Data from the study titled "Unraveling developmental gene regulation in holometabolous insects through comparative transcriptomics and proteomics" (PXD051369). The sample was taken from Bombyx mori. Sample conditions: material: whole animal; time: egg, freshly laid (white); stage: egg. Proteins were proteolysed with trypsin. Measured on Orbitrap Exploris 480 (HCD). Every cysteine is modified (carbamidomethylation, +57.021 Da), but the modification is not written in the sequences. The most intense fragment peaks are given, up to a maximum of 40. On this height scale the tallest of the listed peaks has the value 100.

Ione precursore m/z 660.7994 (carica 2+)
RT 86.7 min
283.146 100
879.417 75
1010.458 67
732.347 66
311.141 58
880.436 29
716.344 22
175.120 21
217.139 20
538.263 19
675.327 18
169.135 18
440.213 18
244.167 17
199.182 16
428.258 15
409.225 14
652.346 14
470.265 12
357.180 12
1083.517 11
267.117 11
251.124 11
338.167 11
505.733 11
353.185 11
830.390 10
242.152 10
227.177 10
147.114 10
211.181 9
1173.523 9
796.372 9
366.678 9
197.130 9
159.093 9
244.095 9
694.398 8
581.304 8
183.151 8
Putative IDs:
* FYMFGHEFSR - 99%
Mods: none | Theoretical neutral mass: 1319.5757 Da | Intensity explained: 60% | Backbone bonds with an ion: 8 of 9 | Neutral mass: 1319.584 Da | Peptide ends: one end was not made by the enzyme | Order taken from the database: F8-S9
Peak labels:
175.120  y1
409.225  y3
538.263  y4
675.327  y5
338.167  y5++
732.347  y6
366.678  y6++
879.417  y7
440.213  y7++
1010.458  y8
505.733  y8++
1173.523  y9
311.141  b2
283.146  a2